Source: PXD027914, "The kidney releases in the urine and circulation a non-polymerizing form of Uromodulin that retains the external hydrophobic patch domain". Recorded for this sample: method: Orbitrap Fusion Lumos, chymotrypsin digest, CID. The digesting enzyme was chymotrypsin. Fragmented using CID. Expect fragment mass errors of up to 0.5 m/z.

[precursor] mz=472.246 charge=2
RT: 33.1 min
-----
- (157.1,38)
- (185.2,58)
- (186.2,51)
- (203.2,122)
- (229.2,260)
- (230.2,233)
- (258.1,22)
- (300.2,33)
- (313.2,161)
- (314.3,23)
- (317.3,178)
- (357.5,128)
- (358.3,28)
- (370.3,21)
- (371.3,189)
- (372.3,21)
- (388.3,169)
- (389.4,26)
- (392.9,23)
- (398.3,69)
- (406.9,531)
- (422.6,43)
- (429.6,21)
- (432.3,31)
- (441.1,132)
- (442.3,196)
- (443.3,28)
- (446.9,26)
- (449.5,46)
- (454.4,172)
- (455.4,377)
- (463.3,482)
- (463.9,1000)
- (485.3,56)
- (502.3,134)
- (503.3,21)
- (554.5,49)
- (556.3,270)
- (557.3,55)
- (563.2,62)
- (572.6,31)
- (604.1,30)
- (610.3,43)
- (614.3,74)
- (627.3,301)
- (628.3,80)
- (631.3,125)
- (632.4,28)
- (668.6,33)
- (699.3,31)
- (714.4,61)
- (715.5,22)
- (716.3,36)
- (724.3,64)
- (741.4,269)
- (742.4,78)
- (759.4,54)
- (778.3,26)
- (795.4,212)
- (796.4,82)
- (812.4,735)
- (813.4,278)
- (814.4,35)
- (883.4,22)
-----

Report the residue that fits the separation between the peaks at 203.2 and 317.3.
The gap is 114.1, which matches asparagine (N), residue mass 114.0.

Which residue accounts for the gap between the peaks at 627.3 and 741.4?
Taking the difference yields 114.1, in agreement with asparagine (N), residue mass 114.0.

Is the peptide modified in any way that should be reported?
No.

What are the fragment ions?
203.2: y2+, 317.3: y3+, 388.3: y4+, 502.3: y5+, 631.3: y6+, 759.4: y7+, 313.2: b3+, 442.3: b4+, 556.3: b5+, 627.3: b6+, 741.4: b7+, 812.4: b8+, 300.2: y3-NH3+, 485.3: y5-NH3+, 614.3: y6-NH3+, 610.3: b6-NH3+, 724.3: b7-NH3+, 795.4: b8-NH3+, 157.1: a2+, 463.3: parent-H2O++, 389.4: y4+ M+1, 443.3: b4+ M+1, 503.3: y5+ M+1, 557.3: b5+ M+1, 628.3: b6+ M+1, 632.4: y6+ M+1, 796.4: b8-NH3+ M+1, 813.4: b8+ M+1

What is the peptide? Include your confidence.
AIQENANAL
Match probability: 99%

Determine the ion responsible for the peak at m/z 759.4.
m/z 759.4 represents y7+, namely the last 7 residues (QENANAL), charge 1+.

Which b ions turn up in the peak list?
b3, b4, b5, b6, b7 and b8.

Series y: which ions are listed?
y2, y3, y4, y5, y6 and y7.